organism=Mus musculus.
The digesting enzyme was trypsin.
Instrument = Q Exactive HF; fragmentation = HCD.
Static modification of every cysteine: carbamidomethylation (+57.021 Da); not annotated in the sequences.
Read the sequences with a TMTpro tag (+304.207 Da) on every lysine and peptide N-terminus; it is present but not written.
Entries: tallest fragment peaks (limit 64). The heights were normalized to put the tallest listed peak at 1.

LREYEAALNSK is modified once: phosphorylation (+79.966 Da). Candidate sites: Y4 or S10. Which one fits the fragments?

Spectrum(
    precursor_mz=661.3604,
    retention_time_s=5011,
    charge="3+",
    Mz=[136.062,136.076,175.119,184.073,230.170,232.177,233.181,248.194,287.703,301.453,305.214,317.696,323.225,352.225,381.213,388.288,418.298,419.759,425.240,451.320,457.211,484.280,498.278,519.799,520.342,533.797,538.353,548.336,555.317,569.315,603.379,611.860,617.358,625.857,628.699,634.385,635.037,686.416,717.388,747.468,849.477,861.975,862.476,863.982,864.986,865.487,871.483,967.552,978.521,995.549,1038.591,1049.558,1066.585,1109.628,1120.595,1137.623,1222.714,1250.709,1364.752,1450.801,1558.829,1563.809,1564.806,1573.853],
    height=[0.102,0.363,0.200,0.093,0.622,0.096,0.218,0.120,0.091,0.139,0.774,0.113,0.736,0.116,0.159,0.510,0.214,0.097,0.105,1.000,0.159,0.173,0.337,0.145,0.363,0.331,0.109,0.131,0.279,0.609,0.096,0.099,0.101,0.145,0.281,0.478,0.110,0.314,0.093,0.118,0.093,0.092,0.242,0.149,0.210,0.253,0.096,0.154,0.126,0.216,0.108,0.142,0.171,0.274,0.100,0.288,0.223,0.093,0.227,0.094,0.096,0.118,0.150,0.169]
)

Ion evidence (b(5)^2 at 498.278, b(6)^2 at 533.797 and b(7)^2 at 569.315) fits S10, not Y4. S10 carries the modification: LREYEAALNS[Phospho]K.

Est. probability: 0.99
Fragment assignments: 136.076 -> imm(Y), 287.703 -> b(2)^2, 305.214 -> whole tag, 317.696 -> y(3)-98^2, 352.225 -> b(3)^2, 418.298 -> b(1), 425.240 -> b(4)-17^2, 451.320 -> y(1), 498.278 -> b(5)^2, 520.342 -> y(2)-98, 533.797 -> b(6)^2, 569.315 -> b(7)^2, 625.857 -> b(8)^2, 628.699 -> prec-98^3, 634.385 -> y(3)-98, 686.416 -> b(3)-17, 717.388 -> b(10)-98^2, 747.468 -> y(4)-98, 849.477 -> b(4)-17, 967.552 -> a(5), 978.521 -> b(5)-17, 995.549 -> b(5), 1038.591 -> a(6), 1049.558 -> b(6)-17, 1066.585 -> b(6), 1109.628 -> a(7), 1120.595 -> b(7)-17, 1137.623 -> b(7), 1222.714 -> a(8), 1250.709 -> b(8), 1364.752 -> b(9)